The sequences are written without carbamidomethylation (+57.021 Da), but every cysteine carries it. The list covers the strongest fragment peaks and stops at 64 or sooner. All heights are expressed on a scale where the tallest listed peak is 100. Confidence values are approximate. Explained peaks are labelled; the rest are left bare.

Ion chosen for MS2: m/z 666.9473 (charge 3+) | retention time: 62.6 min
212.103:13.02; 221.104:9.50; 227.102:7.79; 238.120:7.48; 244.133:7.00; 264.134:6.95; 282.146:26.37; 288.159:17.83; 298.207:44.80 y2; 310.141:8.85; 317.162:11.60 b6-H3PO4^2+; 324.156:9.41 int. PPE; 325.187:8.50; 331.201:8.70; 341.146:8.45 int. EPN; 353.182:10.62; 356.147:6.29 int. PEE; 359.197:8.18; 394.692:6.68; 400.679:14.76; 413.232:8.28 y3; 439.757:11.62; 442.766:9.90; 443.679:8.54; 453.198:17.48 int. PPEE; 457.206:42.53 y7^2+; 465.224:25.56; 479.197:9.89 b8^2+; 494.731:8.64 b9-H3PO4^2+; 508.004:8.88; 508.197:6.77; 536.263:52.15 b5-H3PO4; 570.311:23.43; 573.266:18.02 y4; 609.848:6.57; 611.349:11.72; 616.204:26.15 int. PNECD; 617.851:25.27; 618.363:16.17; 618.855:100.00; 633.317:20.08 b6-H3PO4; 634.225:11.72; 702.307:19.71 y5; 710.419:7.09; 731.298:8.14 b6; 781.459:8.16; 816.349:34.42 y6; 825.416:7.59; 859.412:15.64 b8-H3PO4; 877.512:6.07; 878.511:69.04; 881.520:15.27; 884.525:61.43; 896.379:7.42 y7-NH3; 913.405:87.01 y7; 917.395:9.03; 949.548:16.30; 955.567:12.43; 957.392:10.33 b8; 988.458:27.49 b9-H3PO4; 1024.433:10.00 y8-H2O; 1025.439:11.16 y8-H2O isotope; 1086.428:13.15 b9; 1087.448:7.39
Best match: APFHT(ph)PPEEPNECDFK(+4) (99%)
Formula: C85H116[2H]4N21O31PS | Theoretical neutral mass: 1997.8169 Da | Precursor mass error: +1.6 ppm | Intensity explained: 45% | Bonds covered: 8 of 15 | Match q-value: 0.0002 | Organism: Homo sapiens | Neutral mass: 1997.820 Da | Order taken from the database: A1-P6, P7-E8, F15-K16

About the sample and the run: The sample was obtained from Homo sapiens. Sample conditions: strain: Jurkat (CD22BBz CAR clone) co-incubated with NALM6; material: cells; time: 15 min co-incubation; extract: phosphopeptides (TiO2 and Fe-NTA enrichment); fraction: high pH fraction 11. Proteins were digested with trypsin. Instrument and fragmentation method: Q Exactive HF-X, HCD.